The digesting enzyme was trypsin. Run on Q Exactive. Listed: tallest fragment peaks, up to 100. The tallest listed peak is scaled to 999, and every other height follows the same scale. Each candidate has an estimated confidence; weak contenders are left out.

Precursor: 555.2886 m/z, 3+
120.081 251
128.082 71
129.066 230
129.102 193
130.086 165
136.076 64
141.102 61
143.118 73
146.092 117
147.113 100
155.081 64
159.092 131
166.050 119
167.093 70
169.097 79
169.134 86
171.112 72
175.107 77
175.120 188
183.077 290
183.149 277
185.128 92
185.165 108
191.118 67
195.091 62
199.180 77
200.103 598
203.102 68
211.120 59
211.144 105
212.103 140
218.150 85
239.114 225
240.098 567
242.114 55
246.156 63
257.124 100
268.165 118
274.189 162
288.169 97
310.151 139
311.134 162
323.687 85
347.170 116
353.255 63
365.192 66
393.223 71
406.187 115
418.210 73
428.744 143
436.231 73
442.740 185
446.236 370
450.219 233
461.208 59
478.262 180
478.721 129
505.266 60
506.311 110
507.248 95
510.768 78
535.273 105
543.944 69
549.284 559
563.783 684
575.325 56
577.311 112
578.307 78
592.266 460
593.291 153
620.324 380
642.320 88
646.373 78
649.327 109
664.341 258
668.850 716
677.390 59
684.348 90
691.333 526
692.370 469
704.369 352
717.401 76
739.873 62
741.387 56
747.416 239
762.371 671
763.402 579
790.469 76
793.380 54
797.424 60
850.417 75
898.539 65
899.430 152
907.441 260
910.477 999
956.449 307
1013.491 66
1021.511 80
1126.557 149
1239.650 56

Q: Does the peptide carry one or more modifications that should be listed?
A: Yes, the peptide bears carbamidomethylation on C13.

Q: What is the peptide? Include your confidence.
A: QQAPLGLGHAVWC(cam)AR
Reliability: almost certain, 99%

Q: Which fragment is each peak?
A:
m/z 141.10: int AP-28
m/z 143.12: int LG-28
m/z 159.09: imm(W)
m/z 169.10: int AP
m/z 171.11: int LG
m/z 175.12: y_1
m/z 183.15: int PL-28
m/z 200.10: int QA
m/z 211.14: int PL
m/z 239.11: b_2-18
m/z 240.10: b_2-17
m/z 246.16: y_2
m/z 257.12: b_2
m/z 268.17: int PLG
m/z 310.15: b_3-18
m/z 311.13: b_3-17
m/z 365.19: int GLGH
m/z 406.19: y_3
m/z 442.74: b_9-18^2+
m/z 450.22: y_7^2+
m/z 478.26: b_10-18^2+
m/z 535.27: y_9^2+
m/z 549.28: p-18^3+
m/z 563.78: y_10^2+
m/z 577.31: b_6-18
m/z 592.27: y_4
m/z 620.32: y_11^2+
m/z 668.85: y_12^2+
m/z 691.33: y_5
m/z 704.37: y_13^2+
m/z 747.42: b_8-18
m/z 762.37: y_6
m/z 899.43: y_7
m/z 956.45: y_8
m/z 1126.56: y_10
m/z 1239.65: y_11
Looks chimeric with: TTGWAFGDVR (2+, m/z 555.27): b_2 203.10, y_2 274.19, y_4 446.24, y_6 664.34, y_7 850.42, y_8 907.44